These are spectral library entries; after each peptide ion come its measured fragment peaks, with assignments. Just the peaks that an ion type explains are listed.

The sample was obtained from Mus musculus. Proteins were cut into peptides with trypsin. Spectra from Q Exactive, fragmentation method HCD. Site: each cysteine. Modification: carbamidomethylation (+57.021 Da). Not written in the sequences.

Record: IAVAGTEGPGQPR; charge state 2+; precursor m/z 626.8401
101.071 ... 30 (imm(Q))
102.055 ... 26 (imm(E))
157.134 ... 28 (a2+)
175.119 ... 17 (y1+)
185.129 ... 100 (b2+)
242.151 ... 13 (int(AVA))
272.173 ... 43 (y2+)
284.198 ... 40 (b3+)
554.309 ... 16 (y5+)
611.329 ... 51 (y6+)
740.371 ... 23 (y7+)
841.417 ... 16 (y8+)
898.439 ... 56 (y9+)
969.480 ... 53 (y10+)
1068.541 ... 14 (y11+)
Confidence: 0.99